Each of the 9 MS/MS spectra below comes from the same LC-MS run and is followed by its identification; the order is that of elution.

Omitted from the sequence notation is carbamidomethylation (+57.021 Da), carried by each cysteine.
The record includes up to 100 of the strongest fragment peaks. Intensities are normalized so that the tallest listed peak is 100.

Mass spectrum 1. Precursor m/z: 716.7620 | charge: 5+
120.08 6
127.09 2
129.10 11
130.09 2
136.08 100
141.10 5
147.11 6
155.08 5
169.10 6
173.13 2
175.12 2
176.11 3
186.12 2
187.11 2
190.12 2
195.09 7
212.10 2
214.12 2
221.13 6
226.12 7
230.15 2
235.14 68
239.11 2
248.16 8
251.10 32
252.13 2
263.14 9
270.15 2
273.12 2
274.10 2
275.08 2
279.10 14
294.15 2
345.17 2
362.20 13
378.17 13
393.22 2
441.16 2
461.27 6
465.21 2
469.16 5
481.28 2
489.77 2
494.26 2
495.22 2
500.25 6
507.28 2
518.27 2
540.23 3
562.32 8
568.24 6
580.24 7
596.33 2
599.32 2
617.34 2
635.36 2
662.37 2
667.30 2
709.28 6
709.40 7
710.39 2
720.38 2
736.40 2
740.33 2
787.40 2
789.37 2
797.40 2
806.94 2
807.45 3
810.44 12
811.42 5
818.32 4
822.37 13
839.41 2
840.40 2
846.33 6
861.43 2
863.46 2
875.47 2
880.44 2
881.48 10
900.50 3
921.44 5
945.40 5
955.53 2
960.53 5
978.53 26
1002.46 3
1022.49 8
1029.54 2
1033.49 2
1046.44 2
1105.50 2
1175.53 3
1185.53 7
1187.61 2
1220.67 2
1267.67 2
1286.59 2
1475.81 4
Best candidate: YVDYVNCGHVTAYGPGLTHGVVNKPATFTVNTK
Confidence: very likely
Chemical formula: C161H243N43O48S
Calculated mass: 3578.7616 Da
Error: +3.3 ppm
Marked peaks: 147.11 [y(1)] | 248.16 [y(2)] | 362.20 [y(3)] | 461.27 [y(4)] | 562.32 [y(5)] | 709.40 [y(6)] | 810.44 [y(7)] | 881.48 [y(8)] | 978.53 [y(9)] | 489.77 [y(9)^2] | 1220.67 [y(11)] | 1475.81 [y(14)] | 806.94 [y(15)^2] | 263.14 [b(2)] | 378.17 [b(3)] | 129.10 [y(1)-H2O] | 130.09 [y(1)-NH3] | 230.15 [y(2)-H2O] | 345.17 [y(3)-NH3] | 863.46 [y(8)-H2O] | 960.53 [y(9)-H2O] | 235.14 [a(2)] | 127.09 [internal GP-CO] | 141.10 [internal PA-CO] | 155.08 [internal GP] | 169.10 [internal PA] | 186.12 [internal VN-CO] | 195.09 [internal GH] | 212.10 [internal GPG] | 214.12 [internal VN] | 239.11 [internal TH] | 251.10 [internal DY-CO] | 252.13 [internal PAT-H2O] | 270.15 [internal PAT] | 275.08 [internal NC] | 279.10 [internal DY] | 294.15 [internal GHV] | 469.16 [internal NCGH] | 120.08 [F immonium] | 136.08 [Y immonium] | 807.45 [y(15)^2 13C]

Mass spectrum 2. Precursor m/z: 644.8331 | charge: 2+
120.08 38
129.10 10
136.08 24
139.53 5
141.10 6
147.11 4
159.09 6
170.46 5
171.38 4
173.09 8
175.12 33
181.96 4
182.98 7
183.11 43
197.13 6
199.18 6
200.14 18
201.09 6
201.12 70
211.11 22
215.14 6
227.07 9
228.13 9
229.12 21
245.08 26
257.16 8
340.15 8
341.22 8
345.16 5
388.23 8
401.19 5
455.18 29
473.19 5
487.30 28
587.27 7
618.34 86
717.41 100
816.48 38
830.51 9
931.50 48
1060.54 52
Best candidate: EVEDVVMVNVR
Confidence: near certain
Chemical formula: C54H93N15O19S
Calculated mass: 1287.6493 Da
Error: +1.8 ppm
Marked peaks: 175.12 [y(1)] | 388.23 [y(3)] | 487.30 [y(4)] | 618.34 [y(5)] | 717.41 [y(6)] | 816.48 [y(7)] | 931.50 [y(8)] | 1060.54 [y(9)] | 229.12 [b(2)] | 473.19 [b(4)] | 257.16 [y(2)-NH3] | 211.11 [b(2)-H2O] | 340.15 [b(3)-H2O] | 455.18 [b(4)-H2O] | 201.12 [a(2)] | 227.07 [internal ED-H2O] | 245.08 [internal ED]

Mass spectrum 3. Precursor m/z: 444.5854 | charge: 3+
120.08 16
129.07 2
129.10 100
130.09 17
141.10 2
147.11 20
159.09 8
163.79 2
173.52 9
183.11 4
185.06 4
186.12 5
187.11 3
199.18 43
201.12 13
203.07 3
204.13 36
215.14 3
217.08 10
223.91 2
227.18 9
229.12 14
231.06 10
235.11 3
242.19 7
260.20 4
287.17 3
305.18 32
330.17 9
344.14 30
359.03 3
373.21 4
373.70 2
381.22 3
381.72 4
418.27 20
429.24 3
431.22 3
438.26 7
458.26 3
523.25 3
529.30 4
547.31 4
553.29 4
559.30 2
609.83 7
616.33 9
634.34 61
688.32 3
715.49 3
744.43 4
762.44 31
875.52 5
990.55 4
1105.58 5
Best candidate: LLDDLKSELTGK
Confidence: near certain
Chemical formula: C58H102N14O21
Calculated mass: 1330.7344 Da
Error: -0.0 ppm
Marked peaks: 147.11 [y(1)] | 204.13 [y(2)] | 305.18 [y(3)] | 418.27 [y(4)] | 547.31 [y(5)] | 634.34 [y(6)] | 762.44 [y(7)] | 381.72 [y(7)^2] | 875.52 [y(8)] | 990.55 [y(9)] | 1105.58 [y(10)] | 553.29 [y(10)^2] | 609.83 [y(11)^2] | 227.18 [b(2)] | 129.10 [y(1)-H2O] | 130.09 [y(1)-NH3] | 186.12 [y(2)-H2O] | 187.11 [y(2)-NH3] | 287.17 [y(3)-H2O] | 201.12 [y(4)-NH3^2] | 529.30 [y(5)-H2O] | 616.33 [y(6)-H2O] | 744.43 [y(7)-H2O] | 373.21 [y(7)-NH3^2] | 199.18 [a(2)] | 203.07 [internal DD-CO] | 215.14 [internal LT] | 217.08 [internal SE] | 229.12 [internal LD] | 231.06 [internal DD] | 242.19 [internal LK] | 330.17 [internal SEL] | 344.14 [internal LDD] | 458.26 [internal LKSE]

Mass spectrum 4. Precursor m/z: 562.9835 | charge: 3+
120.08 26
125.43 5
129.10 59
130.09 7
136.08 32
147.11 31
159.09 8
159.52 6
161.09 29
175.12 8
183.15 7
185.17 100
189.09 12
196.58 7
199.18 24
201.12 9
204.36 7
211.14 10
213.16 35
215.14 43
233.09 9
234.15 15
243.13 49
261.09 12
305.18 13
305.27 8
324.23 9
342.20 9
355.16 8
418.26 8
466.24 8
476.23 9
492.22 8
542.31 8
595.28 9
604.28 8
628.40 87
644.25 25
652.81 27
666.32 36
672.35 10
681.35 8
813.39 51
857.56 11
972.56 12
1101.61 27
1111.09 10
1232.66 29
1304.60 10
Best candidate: IVIEMEDTKPLLASK
Confidence: near certain
Chemical formula: C75H131N17O24S
Calculated mass: 1685.9274 Da
Error: +0.8 ppm
Marked peaks: 147.11 [y(1)] | 234.15 [y(2)] | 305.18 [y(3)] | 418.26 [y(4)] | 628.40 [y(6)] | 857.56 [y(8)] | 972.56 [y(9)] | 1101.61 [y(10)] | 1232.66 [y(11)] | 681.35 [y(12)^2] | 213.16 [b(2)] | 129.10 [y(1)-H2O] | 130.09 [y(1)-NH3] | 201.12 [y(4)-NH3^2] | 542.31 [y(10)-H2O^2] | 672.35 [y(12)-H2O^2] | 185.17 [a(2)] | 183.15 [internal PL-CO] | 211.14 [internal PL] | 215.14 [internal IE-CO] | 233.09 [internal EM-CO] | 243.13 [internal IE] | 261.09 [internal EM] | 324.23 [internal PLL] | 342.20 [internal VIE]

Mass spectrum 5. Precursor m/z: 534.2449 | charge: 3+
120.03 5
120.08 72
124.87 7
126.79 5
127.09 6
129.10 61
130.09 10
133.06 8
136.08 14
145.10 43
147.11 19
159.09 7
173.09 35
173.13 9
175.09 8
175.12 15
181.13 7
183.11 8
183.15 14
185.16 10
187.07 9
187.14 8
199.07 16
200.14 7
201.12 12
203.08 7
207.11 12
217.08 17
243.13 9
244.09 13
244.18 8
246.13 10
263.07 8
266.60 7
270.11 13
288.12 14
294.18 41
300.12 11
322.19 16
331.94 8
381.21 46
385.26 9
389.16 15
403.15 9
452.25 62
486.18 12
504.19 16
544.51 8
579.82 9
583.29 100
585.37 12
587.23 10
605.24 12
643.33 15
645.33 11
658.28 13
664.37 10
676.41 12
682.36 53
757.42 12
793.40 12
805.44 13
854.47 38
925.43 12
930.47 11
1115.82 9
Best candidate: TADTDTADQVMASFK
Confidence: near certain
Chemical formula: C66H105N17O27S
Calculated mass: 1599.7087 Da
Error: +2.6 ppm
Marked peaks: 147.11 [y(1)] | 294.18 [y(2)] | 381.21 [y(3)] | 452.25 [y(4)] | 583.29 [y(5)] | 682.36 [y(6)] | 173.09 [b(2)] | 288.12 [b(3)] | 389.16 [b(4)] | 504.19 [b(5)] | 605.24 [b(6)] | 129.10 [y(1)-H2O] | 130.09 [y(1)-NH3] | 793.40 [y(7)-NH3] | 270.11 [b(3)-H2O] | 486.18 [b(5)-H2O] | 587.23 [b(6)-H2O] | 145.10 [a(2)] | 175.09 [internal MA-CO] | 187.07 [internal AD] | 199.07 [internal DT-H2O] | 203.08 [internal MA] | 217.08 [internal DT] | 244.09 [internal DQ] | 120.08 [F immonium]

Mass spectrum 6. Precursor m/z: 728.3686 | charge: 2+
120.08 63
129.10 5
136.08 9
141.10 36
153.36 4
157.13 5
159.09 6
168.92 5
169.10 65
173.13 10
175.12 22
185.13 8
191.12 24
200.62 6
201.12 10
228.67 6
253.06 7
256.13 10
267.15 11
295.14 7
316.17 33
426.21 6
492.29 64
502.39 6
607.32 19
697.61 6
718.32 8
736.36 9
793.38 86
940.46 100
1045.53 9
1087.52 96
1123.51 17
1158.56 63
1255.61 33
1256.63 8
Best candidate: LSPAFFGEDGIFR
Confidence: near certain
Chemical formula: C69H98N16O19
Calculated mass: 1454.7194 Da
Error: +2.2 ppm
Marked peaks: 175.12 [y(1)] | 492.29 [y(4)] | 607.32 [y(5)] | 736.36 [y(6)] | 793.38 [y(7)] | 940.46 [y(8)] | 1087.52 [y(9)] | 1158.56 [y(10)] | 1255.61 [y(11)] | 201.12 [b(2)] | 173.13 [a(2)] | 141.10 [internal PA-CO] | 169.10 [internal PA] | 256.13 [internal SPA] | 267.15 [internal FF-CO] | 295.14 [internal FF] | 316.17 [internal PAF] | 120.08 [F immonium]

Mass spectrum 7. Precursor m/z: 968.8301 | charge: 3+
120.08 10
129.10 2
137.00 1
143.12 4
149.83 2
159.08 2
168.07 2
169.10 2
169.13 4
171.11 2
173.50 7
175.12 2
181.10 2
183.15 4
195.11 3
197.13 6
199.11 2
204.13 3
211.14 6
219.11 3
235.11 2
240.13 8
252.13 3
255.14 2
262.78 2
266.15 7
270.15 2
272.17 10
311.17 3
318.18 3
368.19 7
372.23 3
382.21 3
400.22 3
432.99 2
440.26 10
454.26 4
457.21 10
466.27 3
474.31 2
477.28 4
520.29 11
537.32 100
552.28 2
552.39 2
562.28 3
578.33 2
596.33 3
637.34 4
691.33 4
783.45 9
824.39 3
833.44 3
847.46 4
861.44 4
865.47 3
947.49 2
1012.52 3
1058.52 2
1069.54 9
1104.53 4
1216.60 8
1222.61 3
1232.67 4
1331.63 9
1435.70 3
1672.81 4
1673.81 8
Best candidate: GLSAAPVPTAPAAGAPLMDFGNDFVPPAPR
Confidence: very likely
Chemical formula: C132H202N34O38S
Calculated mass: 2903.4640 Da
Error: +1.5 ppm
Marked peaks: 175.12 [y(1)] | 272.17 [y(2)] | 440.26 [y(4)] | 537.32 [y(5)] | 783.45 [y(7)] | 1012.52 [y(9)] | 1069.54 [y(10)] | 1216.60 [y(11)] | 1331.63 [y(12)] | 1672.81 [y(15)] | 171.11 [b(2)] | 400.22 [b(5)] | 596.33 [b(7)] | 865.47 [b(10)] | 1232.67 [b(15)] | 255.14 [y(2)-NH3] | 520.29 [y(5)-NH3] | 240.13 [b(3)-H2O] | 311.17 [b(4)-H2O] | 382.21 [b(5)-H2O] | 578.33 [b(7)-H2O] | 847.46 [b(10)-H2O] | 143.12 [a(2)] | 372.23 [a(5)] | 159.08 [internal SA] | 169.10 [internal AP] | 169.13 [internal PV-CO] | 181.10 [internal PT-H2O] | 183.15 [internal PL-CO] | 195.11 [internal PP] | 197.13 [internal PV] | 199.11 [internal PT] | 211.14 [internal PL] | 252.13 [internal PTA-H2O] | 266.15 [internal PPA] | 270.15 [internal PTA] | 368.19 [internal PAAGA] | 457.21 [internal PLMD] | 466.27 [internal PVPTA] | 120.08 [F immonium] | 1673.81 [y(15) 13C]

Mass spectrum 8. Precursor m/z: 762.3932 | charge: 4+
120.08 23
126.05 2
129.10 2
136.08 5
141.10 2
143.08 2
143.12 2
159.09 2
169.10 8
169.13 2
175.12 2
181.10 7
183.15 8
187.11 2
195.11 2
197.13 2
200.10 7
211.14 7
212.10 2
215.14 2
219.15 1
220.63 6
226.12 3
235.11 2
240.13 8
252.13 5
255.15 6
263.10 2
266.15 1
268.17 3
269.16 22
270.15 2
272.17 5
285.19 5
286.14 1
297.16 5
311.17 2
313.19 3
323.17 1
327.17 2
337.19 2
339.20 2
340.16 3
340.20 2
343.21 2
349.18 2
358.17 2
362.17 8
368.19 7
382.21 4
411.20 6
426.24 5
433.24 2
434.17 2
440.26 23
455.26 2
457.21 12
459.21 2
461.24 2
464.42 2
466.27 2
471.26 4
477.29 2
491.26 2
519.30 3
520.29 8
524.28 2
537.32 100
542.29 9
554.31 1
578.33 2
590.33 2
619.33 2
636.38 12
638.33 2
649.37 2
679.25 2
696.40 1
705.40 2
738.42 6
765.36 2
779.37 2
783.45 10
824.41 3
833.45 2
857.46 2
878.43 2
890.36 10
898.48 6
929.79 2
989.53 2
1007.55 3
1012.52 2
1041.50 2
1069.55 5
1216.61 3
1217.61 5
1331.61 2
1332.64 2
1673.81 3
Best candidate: AAGLSAAPVPTAPAAGAPLMDFGNDFVPPAPR
Confidence: near certain
Chemical formula: C138H212N36O40S
Calculated mass: 3045.5382 Da
Error: +1.8 ppm
Marked peaks: 175.12 [y(1)] | 272.17 [y(2)] | 343.21 [y(3)] | 440.26 [y(4)] | 220.63 [y(4)^2] | 537.32 [y(5)] | 269.16 [y(5)^2] | 636.38 [y(6)] | 783.45 [y(7)] | 898.48 [y(8)] | 1012.52 [y(9)] | 1069.55 [y(10)] | 1216.61 [y(11)] | 143.08 [b(2)] | 200.10 [b(3)] | 313.19 [b(4)] | 471.26 [b(6)] | 542.29 [b(7)] | 738.42 [b(9)] | 1007.55 [b(12)] | 255.15 [y(2)-NH3] | 520.29 [y(5)-NH3] | 779.37 [y(14)-H2O^2] | 382.21 [b(5)-H2O] | 524.28 [b(7)-H2O] | 989.53 [b(12)-H2O] | 285.19 [a(4)] | 141.10 [internal AP-CO] | 169.10 [internal AP] | 169.13 [internal PV-CO] | 183.15 [internal PL-CO] | 195.11 [internal PP] | 197.13 [internal PV] | 211.14 [internal PL] | 226.12 [internal GAP] | 235.11 [internal DF-CO] | 240.13 [internal AAP] | 252.13 [internal PTA-H2O] | 263.10 [internal DF] | 266.15 [internal PPA] | 268.17 [internal APV] | 270.15 [internal PTA] | 297.16 [internal PAAG] | 327.17 [internal SAAP] | 339.20 [internal AAPV] | 362.17 [internal DFV] | 368.19 [internal PAAGA] | 434.17 [internal DFGN] | 457.21 [internal PLMD] | 466.27 [internal PVPTA] | 120.08 [F immonium]

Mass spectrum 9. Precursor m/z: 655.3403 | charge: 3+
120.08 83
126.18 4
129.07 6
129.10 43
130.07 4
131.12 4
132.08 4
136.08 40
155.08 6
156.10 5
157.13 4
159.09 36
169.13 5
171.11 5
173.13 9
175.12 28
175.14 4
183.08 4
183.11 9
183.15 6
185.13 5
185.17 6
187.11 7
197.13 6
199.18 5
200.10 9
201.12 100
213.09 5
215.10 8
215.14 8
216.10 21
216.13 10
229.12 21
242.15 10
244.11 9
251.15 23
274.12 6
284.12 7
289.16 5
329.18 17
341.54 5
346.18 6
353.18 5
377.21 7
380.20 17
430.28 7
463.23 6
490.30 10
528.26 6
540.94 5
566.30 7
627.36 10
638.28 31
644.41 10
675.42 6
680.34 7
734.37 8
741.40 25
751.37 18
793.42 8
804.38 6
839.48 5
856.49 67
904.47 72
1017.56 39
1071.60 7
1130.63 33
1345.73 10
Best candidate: DLFGWSQLIYNHITTR
Confidence: near certain
Chemical formula: C91H134N24O25
Calculated mass: 1962.9952 Da
Error: +2.0 ppm
Marked peaks: 175.12 [y(1)] | 377.21 [y(3)] | 490.30 [y(4)] | 627.36 [y(5)] | 741.40 [y(6)] | 904.47 [y(7)] | 1017.56 [y(8)] | 1130.63 [y(9)] | 1345.73 [y(11)] | 229.12 [b(2)] | 201.12 [a(2)] | 197.13 [internal IT-H2O] | 215.14 [internal IT] | 216.10 [internal SQ] | 242.15 [internal QL] | 244.11 [internal GW] | 251.15 [internal HI] | 274.12 [internal WS] | 329.18 [internal SQL] | 528.26 [internal IYNH] | 120.08 [F immonium] | 136.08 [Y immonium] | 159.09 [W immonium]

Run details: The sample was prepared from Homo sapiens. Experimental condition: strain: HCA2-hTert; material: primary fibroblasts; genotype: ATG5 knockout; treatment: heavy SILAC labeling (13C6 Arg, 13C6 Lys); time: 0 days of labeling; medium: SILAC MEM with 15% dialyzed FBS; setting: confluent quiescent culture. Fragmented using HCD.